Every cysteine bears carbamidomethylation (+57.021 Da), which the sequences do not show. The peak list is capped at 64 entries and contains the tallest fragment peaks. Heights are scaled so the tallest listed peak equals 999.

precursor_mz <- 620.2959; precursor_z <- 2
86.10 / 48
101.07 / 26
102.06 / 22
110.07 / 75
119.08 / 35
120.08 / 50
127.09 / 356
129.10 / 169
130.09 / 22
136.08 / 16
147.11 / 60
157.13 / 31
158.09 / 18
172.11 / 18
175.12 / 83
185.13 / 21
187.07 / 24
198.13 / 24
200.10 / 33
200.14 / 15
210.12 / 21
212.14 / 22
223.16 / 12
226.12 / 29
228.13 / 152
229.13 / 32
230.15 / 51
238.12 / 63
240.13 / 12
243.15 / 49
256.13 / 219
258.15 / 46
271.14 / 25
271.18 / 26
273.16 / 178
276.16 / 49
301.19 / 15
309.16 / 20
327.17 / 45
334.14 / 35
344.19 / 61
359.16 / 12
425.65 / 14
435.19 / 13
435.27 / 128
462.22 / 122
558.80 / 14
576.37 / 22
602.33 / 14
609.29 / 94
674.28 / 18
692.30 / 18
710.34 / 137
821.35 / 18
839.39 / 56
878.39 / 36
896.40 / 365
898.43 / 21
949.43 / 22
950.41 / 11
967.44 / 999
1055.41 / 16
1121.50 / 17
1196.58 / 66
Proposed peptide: TK[Carbamyl]AGETFGEEK (high)
Modified residues: carbamylation on K2 | Elemental formula: C52H82N14O21 | Calculated monoisotopic mass: 1238.5779 Da | Error: -0.5 ppm | Share of listed intensity explained: 63% | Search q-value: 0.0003 | Precursor neutral mass: 1238.577 Da
Marked peaks: 967.44 is y9, 896.40 is y8, 256.13 is b2-17, 273.16 is b2, 129.10 is y1-18, 710.34 is y6, 462.22 is y4, 609.29 is y5, 344.19 is b3, 147.11 is y1, 120.08 is imm. F, 276.16 is y2, 243.15 is int K[Carbamyl]A, 258.15 is y2-18, 327.17 is b3-17, 878.39 is y8-18, 334.14 is int FGE, 187.07 is int GE, 102.06 is imm. E, 130.09 is y1-17, 949.43 is y9-18, 435.19 is int GETF, 359.16 is int AGET, 950.41 is y9-17

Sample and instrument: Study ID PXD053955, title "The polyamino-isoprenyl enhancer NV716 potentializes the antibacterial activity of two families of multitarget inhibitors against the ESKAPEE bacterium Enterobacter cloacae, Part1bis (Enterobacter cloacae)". Species sampled: Enterobacter cloacae. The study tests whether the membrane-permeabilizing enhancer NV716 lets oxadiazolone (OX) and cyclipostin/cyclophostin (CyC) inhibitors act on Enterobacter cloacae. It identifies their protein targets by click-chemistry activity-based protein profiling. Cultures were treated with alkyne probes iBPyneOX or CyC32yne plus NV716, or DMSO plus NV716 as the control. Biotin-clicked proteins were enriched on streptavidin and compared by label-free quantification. Protein digestion was performed with trypsin. The peptides were measured on Q Exactive Plus. The software merged each recognised isotope cluster into one peak at charge 1.